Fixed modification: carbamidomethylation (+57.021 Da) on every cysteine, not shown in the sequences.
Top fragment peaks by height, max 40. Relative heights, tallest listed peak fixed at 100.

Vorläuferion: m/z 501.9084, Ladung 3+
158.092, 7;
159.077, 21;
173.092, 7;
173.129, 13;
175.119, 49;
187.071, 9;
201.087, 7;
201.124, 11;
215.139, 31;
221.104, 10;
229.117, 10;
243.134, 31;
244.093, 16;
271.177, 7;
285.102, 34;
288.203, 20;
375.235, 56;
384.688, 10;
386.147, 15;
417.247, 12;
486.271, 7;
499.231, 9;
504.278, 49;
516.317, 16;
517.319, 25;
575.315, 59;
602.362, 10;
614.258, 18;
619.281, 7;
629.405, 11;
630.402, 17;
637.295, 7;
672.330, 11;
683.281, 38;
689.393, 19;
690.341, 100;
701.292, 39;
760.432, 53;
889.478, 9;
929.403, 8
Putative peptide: M[Oxidation]HTLDSLDAESLR
ID confidence: very high, 99%
Also possible: n/a
Mods: oxidation on M1 | Calculated monoisotopic mass: 1502.7035 Da | Precursor error: -0.1 ppm | Matched intensity: 73% | Cleavages seen: 11 of 12 | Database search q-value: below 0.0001 | Protein: Large ribosomal subunit protein bL19 (rplS, Q0RDP5) | Measured neutral mass: 1502.703 Da | Order not shown by the fragments: M1-H2
Ion assignments: {"158.092": "y1-NH3+", "159.077": "int. DA-CO", "173.092": "int. AE-CO", "173.129": "int. SL-CO", "175.119": "y1+", "187.071": "int. DA", "201.087": "int. AE", "201.124": "int. SL", "215.139": "int. TL", "221.104": "b2-CH4SO+", "229.117": "int. LD", "271.177": "y2-NH3+", "285.102": "b2+", "288.203": "y2+", "375.235": "y3+", "386.147": "b3+", "486.271": "y4-H2O+", "499.231": "b4+", "504.278": "y4+", "575.315": "y5+", "614.258": "b5+", "637.295": "b6-CH4SO+", "672.330": "y6-H2O+", "683.281": "b6-H2O+", "690.341": "y6+", "701.292": "b6+", "929.403": "b8+"}

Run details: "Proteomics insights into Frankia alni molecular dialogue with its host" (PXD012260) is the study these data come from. The sample is from Frankia alni ACN14a. Sample conditions: strain: ACN14a. Protein cleavage by trypsin. Instrument for these spectra: Q Exactive.